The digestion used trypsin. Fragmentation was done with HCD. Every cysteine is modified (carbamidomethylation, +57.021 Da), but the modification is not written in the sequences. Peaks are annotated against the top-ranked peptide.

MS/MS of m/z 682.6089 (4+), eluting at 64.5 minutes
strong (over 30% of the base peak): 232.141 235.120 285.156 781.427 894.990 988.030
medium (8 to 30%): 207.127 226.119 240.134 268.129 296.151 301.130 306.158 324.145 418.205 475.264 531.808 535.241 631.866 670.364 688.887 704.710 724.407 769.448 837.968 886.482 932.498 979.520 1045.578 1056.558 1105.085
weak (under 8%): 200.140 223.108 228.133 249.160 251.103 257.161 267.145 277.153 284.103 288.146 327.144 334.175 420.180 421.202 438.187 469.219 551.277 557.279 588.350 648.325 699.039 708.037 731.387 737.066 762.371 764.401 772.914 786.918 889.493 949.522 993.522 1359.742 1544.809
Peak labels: 200.140 is internal NI-CO, 228.133 is internal NI, 232.141 is y2, 235.120 is internal PH, 249.160 is internal IY-CO, 257.161 is a3, 267.145 is b3-H2O, 268.129 is b3-NH3, 277.153 is internal IY, 285.156 is b3, 296.151 is internal HW-CO, 301.130 is internal WN, 306.158 is internal APH, 324.145 is internal HW, 334.175 is internal GIY, 418.205 is y4, 438.187 is internal HWN, 469.219 is internal YAPH, 475.264 is y8++, 531.808 is y9++, 535.241 is internal PHWN, 551.277 is internal HWNI, 557.279 is y5-NH3, 588.350 is y10++, 631.866 is y11++, 648.325 is internal PHWNI, 670.364 is y6-NH3, 688.887 is y12++, 704.710 is y18+++, 724.407 is y13++, 737.066 is y19+++, 762.371 is internal PHWNIN, 772.914 is y14-NH3++, 781.427 is y14++, 837.968 is y15++, 886.482 is y16-NH3++, 894.990 is y16++, 932.498 is y8-NH3, 949.522 is y8, 979.520 is y17-NH3++, 988.030 is y17++, 1045.578 is y9-NH3, 1056.558 is y18++, 1105.085 is y19++, 1359.742 is y12-NH3, 1544.809 is y14-NH3
Putative peptide: NGIYAPHWNINANSLLYVIRGEGR
Match confidence: 0.99
Next best: none
Mods: none
Calculated mass: 2726.4041 Da
Share of listed intensity explained: 84%
Cleavages seen: 15 of 23